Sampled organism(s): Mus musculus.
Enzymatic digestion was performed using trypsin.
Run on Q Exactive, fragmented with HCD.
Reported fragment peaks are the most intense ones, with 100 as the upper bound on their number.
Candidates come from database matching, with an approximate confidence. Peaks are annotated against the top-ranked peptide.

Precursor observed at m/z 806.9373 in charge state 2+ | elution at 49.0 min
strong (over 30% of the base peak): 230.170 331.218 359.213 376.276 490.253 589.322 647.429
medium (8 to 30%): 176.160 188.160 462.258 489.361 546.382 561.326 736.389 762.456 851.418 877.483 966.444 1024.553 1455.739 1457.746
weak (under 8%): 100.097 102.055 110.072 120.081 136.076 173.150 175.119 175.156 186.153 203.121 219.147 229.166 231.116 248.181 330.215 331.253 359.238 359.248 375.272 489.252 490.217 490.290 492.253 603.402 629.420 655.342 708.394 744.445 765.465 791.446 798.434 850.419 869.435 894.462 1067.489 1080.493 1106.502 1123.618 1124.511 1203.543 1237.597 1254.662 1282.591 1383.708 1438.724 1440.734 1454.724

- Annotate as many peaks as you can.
  y1 376.276, y2 489.361, y3 546.382, y4 647.429, y5 762.456, y6 877.483, y7 1024.553, y8 1123.618, y9 1254.662, b1 359.213, b2 490.253, b3 589.322, b4 736.389, b5 851.418, b6 966.444, b7 1067.489, b8 1124.511, b9 1237.597, y1-NH3 359.248, y4-H2O 629.420, y5-H2O 744.445, b8-H2O 1106.502, a1 331.218, a2 462.258, a3 561.326, a4 708.394, internal MV-CO 203.121, internal MV 231.116, Imm-E 102.055, Imm-F 120.081, whole tag 230.170

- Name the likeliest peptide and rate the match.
  [+229.1629]-EMVFDDTGLK[+229.1629] [99%]

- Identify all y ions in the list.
  y1, y2, y3, y4, y5, y6, y7, y8 and y9.

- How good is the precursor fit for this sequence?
  Referenced to the computed m/z of 806.9365, the error is +1.0 ppm.